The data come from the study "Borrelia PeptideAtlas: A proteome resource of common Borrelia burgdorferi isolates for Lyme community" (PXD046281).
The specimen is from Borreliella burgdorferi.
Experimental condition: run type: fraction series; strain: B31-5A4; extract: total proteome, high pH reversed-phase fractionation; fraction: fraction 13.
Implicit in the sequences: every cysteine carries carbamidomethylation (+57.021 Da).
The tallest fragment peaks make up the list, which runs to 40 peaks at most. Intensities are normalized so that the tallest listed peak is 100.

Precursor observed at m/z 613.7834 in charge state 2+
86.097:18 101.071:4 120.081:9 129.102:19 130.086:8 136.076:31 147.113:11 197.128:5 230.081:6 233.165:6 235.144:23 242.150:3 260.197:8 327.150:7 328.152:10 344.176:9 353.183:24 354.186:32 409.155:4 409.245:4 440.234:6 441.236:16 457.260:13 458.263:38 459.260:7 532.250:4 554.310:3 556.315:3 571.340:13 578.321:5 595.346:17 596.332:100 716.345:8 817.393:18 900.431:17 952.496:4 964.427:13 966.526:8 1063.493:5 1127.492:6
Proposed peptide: VYM(ox)TCFYVK
Assignment confidence: 99%
Elemental formula: C57H83N11O15S2 | Matched intensity: 33% | Backbone bonds with an ion: 7 of 8 | Precursor neutral mass: 1225.552 Da | Order not fixed by the main ion series: Y7-V8
Peak annotations:
147.113,y1
409.245,y3
556.315,y4
716.345,y5
817.393,y6
964.427,y7
1127.492,y8
129.102,y1-H2O
130.086,y1-NH3
900.431,y7-CH4SO
1063.493,y8-CH4SO
235.144,a2
409.155,internal-TCF
120.081,imm(F)
136.076,imm(Y)